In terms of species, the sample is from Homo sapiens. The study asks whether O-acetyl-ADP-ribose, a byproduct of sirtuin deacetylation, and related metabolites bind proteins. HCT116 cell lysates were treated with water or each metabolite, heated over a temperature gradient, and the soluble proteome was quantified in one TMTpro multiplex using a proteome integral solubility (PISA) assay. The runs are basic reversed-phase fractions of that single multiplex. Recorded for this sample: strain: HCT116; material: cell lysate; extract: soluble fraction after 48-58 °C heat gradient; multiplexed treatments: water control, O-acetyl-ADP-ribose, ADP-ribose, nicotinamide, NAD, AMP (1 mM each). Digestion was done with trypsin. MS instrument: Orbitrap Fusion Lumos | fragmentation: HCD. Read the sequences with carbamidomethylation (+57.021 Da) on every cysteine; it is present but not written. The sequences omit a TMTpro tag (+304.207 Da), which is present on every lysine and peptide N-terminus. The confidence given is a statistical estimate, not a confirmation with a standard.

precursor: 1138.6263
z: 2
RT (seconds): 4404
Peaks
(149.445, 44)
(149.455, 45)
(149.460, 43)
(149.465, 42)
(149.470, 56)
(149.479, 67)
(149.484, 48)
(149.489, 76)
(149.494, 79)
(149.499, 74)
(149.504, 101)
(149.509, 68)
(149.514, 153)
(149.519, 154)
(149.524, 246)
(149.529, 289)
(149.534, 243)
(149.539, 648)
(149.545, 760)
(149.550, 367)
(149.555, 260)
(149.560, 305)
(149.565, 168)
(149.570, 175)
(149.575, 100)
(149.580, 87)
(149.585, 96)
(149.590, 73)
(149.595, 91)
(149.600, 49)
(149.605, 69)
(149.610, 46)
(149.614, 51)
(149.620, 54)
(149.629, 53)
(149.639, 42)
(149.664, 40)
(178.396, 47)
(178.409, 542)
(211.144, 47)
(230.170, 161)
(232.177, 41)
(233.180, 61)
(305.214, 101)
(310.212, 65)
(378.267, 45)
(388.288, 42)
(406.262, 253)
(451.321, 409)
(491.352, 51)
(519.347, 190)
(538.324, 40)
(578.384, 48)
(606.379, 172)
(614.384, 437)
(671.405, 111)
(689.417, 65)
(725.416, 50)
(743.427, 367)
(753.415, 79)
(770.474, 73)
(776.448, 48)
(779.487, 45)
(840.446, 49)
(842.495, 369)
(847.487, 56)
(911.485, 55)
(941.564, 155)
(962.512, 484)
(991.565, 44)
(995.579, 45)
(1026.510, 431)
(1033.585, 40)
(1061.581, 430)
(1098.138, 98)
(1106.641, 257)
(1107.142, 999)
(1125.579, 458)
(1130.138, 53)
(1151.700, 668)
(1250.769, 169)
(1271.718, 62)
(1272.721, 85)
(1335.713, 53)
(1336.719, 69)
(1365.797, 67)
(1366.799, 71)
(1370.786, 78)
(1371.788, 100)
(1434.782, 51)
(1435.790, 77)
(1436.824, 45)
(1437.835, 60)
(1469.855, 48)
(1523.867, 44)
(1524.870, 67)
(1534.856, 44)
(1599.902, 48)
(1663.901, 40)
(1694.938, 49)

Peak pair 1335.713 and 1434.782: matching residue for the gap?
Taking the difference yields 99.069, in agreement with valine (V), residue mass 99.068.

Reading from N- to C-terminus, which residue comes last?
Lysine, K.

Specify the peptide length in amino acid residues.
Length: 15 residues.

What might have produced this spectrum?
TLSM(+15.99)SADVPLVVEYK
Probability: 0.90

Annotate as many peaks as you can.
m/z 305.214: tag ion
m/z 310.212: int(VPL)
m/z 378.267: a1
m/z 406.262: b1
m/z 451.321: y1
m/z 491.352: a2
m/z 519.347: b2
m/z 538.324: int(PLVVE)
m/z 578.384: a3
m/z 606.379: b3
m/z 614.384: y2
m/z 689.417: b4-CH4SO
m/z 725.416: y3-H2O
m/z 743.427: y3
m/z 753.415: b4
m/z 776.448: b5-CH4SO
m/z 840.446: b5
m/z 842.495: y4
m/z 847.487: b6-CH4SO
m/z 911.485: b6
m/z 941.564: y5
m/z 962.512: b7-CH4SO
m/z 1026.510: b7
m/z 1061.581: b8-CH4SO
m/z 1106.641: prec-CH4SO 2+
m/z 1125.579: b8
m/z 1151.700: y7
m/z 1250.769: y8
m/z 1271.718: b10-CH4SO
m/z 1272.721: b10-CH4SO isotope
m/z 1335.713: b10
m/z 1336.719: b10 isotope
m/z 1365.797: y9
m/z 1366.799: y9 isotope
m/z 1370.786: b11-CH4SO
m/z 1371.788: b11-CH4SO isotope
m/z 1434.782: b11
m/z 1435.790: b11 isotope
m/z 1436.824: y10
m/z 1437.835: y10 isotope
m/z 1469.855: b12-CH4SO
m/z 1523.867: y11
m/z 1524.870: y11 isotope

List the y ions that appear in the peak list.
y1, y2, y3, y4, y5, y7, y8, y9, y10 and y11.

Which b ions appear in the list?
b1, b2, b3, b4, b5, b6, b7, b8, b10 and b11.

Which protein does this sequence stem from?
Proliferating cell nuclear antigen (PCNA, P12004), residues 226 to 240.